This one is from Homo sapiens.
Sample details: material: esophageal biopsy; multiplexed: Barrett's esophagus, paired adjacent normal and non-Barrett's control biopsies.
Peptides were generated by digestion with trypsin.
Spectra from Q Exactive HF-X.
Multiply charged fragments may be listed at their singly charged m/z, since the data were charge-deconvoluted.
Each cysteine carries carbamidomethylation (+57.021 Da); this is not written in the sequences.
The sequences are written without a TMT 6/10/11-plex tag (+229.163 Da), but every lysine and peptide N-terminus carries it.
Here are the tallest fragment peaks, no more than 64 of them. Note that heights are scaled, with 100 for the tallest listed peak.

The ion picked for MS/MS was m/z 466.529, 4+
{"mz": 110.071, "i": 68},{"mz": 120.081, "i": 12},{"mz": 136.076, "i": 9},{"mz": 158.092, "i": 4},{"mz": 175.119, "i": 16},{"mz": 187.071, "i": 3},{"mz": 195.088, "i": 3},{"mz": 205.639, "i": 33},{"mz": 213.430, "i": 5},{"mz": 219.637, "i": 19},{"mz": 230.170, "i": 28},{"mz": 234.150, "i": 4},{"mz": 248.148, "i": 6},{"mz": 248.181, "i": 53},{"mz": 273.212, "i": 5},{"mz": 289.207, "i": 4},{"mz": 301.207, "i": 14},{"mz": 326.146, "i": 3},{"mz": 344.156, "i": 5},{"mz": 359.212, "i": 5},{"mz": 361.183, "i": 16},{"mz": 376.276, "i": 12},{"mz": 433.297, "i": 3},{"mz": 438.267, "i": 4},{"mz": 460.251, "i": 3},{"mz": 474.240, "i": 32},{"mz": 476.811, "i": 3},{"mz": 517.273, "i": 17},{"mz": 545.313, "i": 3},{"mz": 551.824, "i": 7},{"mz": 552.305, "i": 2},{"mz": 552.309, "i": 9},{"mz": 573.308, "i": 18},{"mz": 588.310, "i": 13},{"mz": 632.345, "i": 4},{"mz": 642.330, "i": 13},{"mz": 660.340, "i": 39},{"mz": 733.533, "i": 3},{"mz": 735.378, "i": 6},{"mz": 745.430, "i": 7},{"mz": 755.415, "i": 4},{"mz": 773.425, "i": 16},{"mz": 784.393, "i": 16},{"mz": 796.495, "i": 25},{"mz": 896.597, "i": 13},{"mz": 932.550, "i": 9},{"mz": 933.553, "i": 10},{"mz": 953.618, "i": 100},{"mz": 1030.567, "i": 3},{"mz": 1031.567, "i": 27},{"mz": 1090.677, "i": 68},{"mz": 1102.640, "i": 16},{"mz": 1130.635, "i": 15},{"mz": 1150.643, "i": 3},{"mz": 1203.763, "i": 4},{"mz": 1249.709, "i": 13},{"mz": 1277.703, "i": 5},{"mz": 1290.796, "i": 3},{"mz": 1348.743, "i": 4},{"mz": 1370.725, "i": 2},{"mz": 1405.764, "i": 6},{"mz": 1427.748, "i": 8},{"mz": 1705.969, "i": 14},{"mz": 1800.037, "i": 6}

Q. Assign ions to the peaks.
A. 953.618 (y4), 1090.677 (y5), 110.071 (immonium H), 660.340 (b4), 474.240 (b2), 230.170 (cleaved tag), 573.308 (b3), 773.425 (b5), 896.597 (y3), 642.330 (b4-H2O), 376.276 (y1), 136.076 (immonium Y), 745.430 (a5), 359.212 (b1), 755.415 (b5-H2O), 1203.763 (y6), 632.345 (a4), 195.088 (internal HG), 733.533 (y2), 1290.796 (y7), 545.313 (a3)

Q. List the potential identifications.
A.
  EDVSLHGYKK - confident

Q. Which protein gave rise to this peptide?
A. Twinfilin-1 (TWF1, Q12792), residues 127 to 136.

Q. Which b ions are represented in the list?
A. b1, b2, b3, b4 and b5.

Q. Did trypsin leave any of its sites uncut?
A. No cut occurred after K9, so the count is 1.